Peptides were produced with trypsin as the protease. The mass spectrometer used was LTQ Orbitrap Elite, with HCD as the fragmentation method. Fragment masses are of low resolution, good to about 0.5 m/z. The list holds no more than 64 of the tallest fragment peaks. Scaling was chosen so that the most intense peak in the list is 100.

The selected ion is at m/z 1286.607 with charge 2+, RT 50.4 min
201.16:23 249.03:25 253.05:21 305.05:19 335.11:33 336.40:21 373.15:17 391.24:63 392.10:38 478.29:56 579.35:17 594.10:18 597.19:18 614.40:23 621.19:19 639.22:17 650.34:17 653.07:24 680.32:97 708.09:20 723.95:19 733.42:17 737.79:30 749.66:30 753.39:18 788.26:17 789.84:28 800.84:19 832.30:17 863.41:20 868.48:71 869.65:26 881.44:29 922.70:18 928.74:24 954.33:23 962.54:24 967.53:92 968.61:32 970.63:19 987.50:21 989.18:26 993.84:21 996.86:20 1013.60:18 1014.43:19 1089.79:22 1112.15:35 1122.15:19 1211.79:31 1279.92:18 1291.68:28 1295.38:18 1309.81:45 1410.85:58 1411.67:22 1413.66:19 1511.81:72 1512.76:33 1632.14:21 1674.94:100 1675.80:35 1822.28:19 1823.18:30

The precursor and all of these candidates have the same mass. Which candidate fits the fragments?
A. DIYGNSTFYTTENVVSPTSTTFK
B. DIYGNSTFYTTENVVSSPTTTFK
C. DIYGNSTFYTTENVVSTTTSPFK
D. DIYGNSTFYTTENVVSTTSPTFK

Option: C; peptide: DIYGNSTFYTTENVVSTTTSPFK. The matched b and y ions number 9 for A, 10 for B, 13 for C and 11 for D.

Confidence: 0.99
Annotation: 1674.94 = y15, 680.32 = y6, 967.53 = y9, 1511.81 = y14, 868.48 = y8, 391.24 = y3, 1410.85 = y13, 478.29 = y4, 1309.81 = y12, 1675.80 = y15 iso1, 1512.76 = y14 iso1, 968.61 = y9 iso1, 881.44 = b8-NH3, 1291.68 = y12-H2O, 869.65 = y8 iso1, 201.16 = a2, 1411.67 = y13 iso1, 650.34 = b6, 579.35 = y5, 733.42 = b7-H2O